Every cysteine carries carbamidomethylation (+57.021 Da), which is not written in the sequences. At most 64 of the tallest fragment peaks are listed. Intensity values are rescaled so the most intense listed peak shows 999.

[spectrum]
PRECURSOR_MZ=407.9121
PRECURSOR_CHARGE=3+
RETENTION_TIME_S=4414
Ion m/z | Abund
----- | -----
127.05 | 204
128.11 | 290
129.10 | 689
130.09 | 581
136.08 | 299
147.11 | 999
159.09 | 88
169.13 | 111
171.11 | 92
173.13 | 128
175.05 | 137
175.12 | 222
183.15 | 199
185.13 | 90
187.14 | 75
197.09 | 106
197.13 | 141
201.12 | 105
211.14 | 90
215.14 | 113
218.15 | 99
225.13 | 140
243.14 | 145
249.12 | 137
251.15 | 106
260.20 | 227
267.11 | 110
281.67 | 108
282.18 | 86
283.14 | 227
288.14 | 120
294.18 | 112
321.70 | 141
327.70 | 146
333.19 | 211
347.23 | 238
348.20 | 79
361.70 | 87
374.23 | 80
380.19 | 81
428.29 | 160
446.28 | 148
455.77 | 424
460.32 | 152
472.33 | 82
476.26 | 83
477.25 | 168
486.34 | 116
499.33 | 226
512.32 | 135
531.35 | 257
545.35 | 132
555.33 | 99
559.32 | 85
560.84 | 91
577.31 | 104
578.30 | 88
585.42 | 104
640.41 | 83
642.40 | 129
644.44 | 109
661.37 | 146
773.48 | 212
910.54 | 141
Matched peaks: [(147.11, "y1"), (260.20, "y2"), (347.23, "y3"), (460.32, "y4"), (531.35, "y5"), (644.44, "y6"), (773.48, "y7"), (910.54, "y8"), (455.77, "y8++"), (512.32, "y9++"), (560.84, "y10++"), (374.23, "y10+++"), (225.13, "b4++"), (578.30, "b5"), (129.10, "y1-H2O"), (130.09, "y1-NH3"), (294.18, "b3-H2O"), (171.11, "a2"), (348.20, "internal PLH"), (380.19, "internal LHE"), (477.25, "internal PLHE"), (661.37, "internal PLHELA")]
Plausible peptides:
1. TPLHELALSIK | 99%
Mods: none
Chemical formula: C56H96N14O16
Monoisotopic mass: 1220.7129 Da
Share of listed intensity explained: 48%
Bond coverage: 10 of 10
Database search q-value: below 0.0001
Protein match: RNA helicase (100101216, A5JPM0)
Residues: 803-813
Taxon: Bombyx mori
Observed mass: 1220.714 Da

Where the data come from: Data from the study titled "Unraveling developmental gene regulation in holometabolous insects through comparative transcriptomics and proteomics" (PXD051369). Sampled organism(s): Bombyx mori. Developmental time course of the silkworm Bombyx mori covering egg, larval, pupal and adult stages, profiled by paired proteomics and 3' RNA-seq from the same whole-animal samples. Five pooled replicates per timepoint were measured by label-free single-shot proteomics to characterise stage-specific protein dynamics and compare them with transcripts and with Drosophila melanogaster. Experimental condition: material: whole animal; time: pupa, day 3 post-pupation; stage: pupa. Digestion was done with trypsin. Instrument: Orbitrap Exploris 480 (fragmentation by HCD).